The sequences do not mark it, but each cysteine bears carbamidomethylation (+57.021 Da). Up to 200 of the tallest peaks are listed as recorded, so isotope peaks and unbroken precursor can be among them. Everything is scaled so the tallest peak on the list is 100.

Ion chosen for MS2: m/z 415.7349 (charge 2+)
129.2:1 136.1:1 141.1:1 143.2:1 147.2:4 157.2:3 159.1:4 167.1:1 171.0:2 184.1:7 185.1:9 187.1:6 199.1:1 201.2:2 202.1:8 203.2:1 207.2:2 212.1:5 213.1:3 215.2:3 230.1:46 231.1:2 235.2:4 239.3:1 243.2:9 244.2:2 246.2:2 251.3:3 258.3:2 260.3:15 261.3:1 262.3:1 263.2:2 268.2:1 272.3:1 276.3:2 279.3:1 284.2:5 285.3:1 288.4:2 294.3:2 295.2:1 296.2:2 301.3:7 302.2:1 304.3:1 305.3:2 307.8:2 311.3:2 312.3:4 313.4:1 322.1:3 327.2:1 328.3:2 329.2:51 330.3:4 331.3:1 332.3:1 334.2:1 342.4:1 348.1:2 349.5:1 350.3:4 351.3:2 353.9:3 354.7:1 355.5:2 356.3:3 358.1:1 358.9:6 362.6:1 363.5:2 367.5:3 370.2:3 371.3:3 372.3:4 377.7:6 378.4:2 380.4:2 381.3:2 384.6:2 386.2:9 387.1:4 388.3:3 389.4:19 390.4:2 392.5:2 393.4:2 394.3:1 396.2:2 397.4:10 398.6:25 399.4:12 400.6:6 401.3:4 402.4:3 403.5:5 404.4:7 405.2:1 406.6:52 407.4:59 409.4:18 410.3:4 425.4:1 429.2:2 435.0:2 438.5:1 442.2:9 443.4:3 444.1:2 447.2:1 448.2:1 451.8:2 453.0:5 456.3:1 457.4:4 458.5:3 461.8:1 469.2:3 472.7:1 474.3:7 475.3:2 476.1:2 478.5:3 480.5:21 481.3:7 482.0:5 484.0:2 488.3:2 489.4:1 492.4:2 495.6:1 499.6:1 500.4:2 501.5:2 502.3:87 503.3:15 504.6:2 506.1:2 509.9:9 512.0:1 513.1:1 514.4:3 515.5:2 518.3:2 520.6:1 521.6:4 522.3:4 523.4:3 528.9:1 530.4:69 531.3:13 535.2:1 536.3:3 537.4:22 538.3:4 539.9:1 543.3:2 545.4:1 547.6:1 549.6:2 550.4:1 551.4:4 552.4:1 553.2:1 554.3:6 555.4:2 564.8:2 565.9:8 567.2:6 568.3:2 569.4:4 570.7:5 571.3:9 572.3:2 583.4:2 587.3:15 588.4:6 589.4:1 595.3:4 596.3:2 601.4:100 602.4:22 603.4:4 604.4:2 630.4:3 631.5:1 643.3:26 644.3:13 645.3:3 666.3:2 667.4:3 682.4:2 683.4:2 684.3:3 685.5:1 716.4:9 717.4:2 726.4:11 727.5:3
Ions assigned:
147.2: y1
260.3: y2
389.4: y3
502.3: y4
601.4: y5
716.4: y6
230.1: b2
329.2: b3
442.2: b4
571.3: b5
684.3: b6
243.2: y2-NH3
372.3: y3-NH3
212.1: b2-H2O
554.3: b5-NH3
667.4: b6-NH3
202.1: a2
406.6: p-H2O(2+)
390.4: y3 13C
443.4: b4 13C
503.3: y4 13C
555.4: b5-NH3 13C
572.3: b5 13C
602.4: y5 13C
685.5: b6 13C
717.4: y6 13C
Potential peptides:
  NDVIEIK 99%
Modifications: none; Calculated monoisotopic mass: 829.4545 Da; Precursor mass error: +0.9 ppm; Explained intensity: 40%; Bond coverage: 6 of 6; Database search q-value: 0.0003; Measured neutral mass: 829.455 Da; Stretches of unproven order: none

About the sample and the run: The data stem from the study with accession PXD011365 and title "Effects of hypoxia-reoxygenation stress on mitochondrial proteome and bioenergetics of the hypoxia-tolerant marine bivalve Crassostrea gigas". The sample analysed here came from Magallana gigas. The sample: material: gill mitochondria; extract: phosphoprotein-enriched mitochondrial proteins. Proteolytic enzyme: trypsin. Fragment masses are of low resolution, good to about 0.5 m/z.